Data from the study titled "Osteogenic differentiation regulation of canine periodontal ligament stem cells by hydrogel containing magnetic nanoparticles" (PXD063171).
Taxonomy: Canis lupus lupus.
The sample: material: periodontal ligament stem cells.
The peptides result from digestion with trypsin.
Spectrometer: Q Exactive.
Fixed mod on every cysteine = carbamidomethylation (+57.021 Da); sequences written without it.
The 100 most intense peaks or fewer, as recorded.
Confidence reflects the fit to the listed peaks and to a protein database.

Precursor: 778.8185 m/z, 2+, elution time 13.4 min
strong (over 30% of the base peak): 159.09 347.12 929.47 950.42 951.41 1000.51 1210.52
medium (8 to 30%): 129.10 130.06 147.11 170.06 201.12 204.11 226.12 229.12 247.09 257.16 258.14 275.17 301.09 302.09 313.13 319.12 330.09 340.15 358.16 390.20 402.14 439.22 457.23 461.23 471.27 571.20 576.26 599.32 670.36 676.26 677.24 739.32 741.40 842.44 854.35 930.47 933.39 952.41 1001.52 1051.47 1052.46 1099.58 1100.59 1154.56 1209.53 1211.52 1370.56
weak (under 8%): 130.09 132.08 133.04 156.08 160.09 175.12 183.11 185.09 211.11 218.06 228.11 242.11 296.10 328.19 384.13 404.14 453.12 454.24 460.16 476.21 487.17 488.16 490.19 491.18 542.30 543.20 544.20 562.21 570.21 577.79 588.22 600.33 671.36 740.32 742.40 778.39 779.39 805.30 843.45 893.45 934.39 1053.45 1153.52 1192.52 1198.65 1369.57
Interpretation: WCGTTPN[Deamidated]YDADQK (99%)
PTMs: deamidation on N7
Formula: C66H93N17O25S
Error: -1.6 ppm
Share of listed intensity explained: 45%
Backbone bonds with an ion: 12 of 12
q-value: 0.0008
Order not fixed by the main ion series: none
Ion assignments:
y8: 951.41
Imm-W: 159.09
y11: 1210.52
b2: 347.12
y6: 739.32
int. PN[Deamidated]YDAD: 677.24
y8 isotope: 952.41
a2: 319.12
y4: 461.23
y2-NH3: 258.14
y7: 854.35
y5: 576.26
y9: 1052.46
y2: 275.17
y8-H2O: 933.39
y11 isotope: 1211.52
y12: 1370.56
y1: 147.11
y3: 390.20
y2-H2O: 257.16
y1-H2O: 129.10
b3: 404.14
int. PN[Deamidated]YD: 491.18
b5-H2O: 588.22
y8++: 476.21
y6 isotope: 740.32
Imm-W isotope: 160.09
y1-NH3: 130.09
b4-H2O: 487.17
Imm-C(cam): 133.04
int. PN[Deamidated]YDA: 562.21
y9 isotope: 1053.45
y11-H2O: 1192.52